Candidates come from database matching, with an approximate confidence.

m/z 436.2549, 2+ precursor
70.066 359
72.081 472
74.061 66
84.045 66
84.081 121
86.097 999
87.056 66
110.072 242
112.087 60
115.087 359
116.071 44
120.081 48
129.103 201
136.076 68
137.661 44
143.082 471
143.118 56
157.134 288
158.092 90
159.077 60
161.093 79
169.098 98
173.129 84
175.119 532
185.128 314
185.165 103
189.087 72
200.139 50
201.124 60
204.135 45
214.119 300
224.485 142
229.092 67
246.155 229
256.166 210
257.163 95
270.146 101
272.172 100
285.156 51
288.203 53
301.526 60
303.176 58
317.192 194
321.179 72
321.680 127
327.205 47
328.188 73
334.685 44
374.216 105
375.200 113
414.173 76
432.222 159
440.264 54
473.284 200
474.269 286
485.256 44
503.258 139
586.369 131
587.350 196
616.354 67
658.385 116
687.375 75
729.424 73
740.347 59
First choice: AAAALVEAR
Assignment confidence: 0.99
Mods: none
Theoretical neutral mass: 870.4923 Da
Matched intensity: 57%
Cleavages seen: 7 of 8
Observed mass: 870.495 Da
Stretches of unproven order: none
Annotated peaks:
70.066 359 ?
72.081 472 V immonium
74.061 66 ?
84.045 66 E-H2O immonium
84.081 121 ?
86.097 999 L/I immonium
87.056 66 ?
110.072 242 ?
112.087 60 R-NH3 immonium
115.087 359 a2
116.071 44 ?
120.081 48 ?
129.103 201 ?
136.076 68 ?
137.661 44 ?
143.082 471 b2
143.118 56 ?
157.134 288 int. AL-CO
158.092 90 y1-NH3
159.077 60 ?
161.093 79 ?
169.098 98 ?
173.129 84 ?
175.119 532 y1
185.128 314 int. AL
185.165 103 ?
189.087 72 ?
200.139 50 ?
201.124 60 ?
204.135 45 ?
214.119 300 b3
224.485 142 ?
229.092 67 ?
246.155 229 y2
256.166 210 int. AAL
257.163 95 a4
270.146 101 ?
272.172 100 ?
285.156 51 b4
288.203 53 ?
301.526 60 ?
303.176 58 ?
317.192 194 ?
321.179 72 y6-NH3++
321.680 127 ?
327.205 47 int. AAAL
328.188 73 ?
334.685 44 ?
374.216 105 ?
375.200 113 y3
414.173 76 ?
432.222 159 ?
440.264 54 ?
473.284 200 ?
474.269 286 y4
485.256 44 ?
503.258 139 ?
586.369 131 ?
587.350 196 y5
616.354 67 ?
658.385 116 y6
687.375 75 ?
729.424 73 y7
740.347 59 ?

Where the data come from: The sample is from Streptomyces peucetius subsp. caesius. Proteolysis was carried out with trypsin. MS/MS on Q Exactive HF, fragmentation by HCD.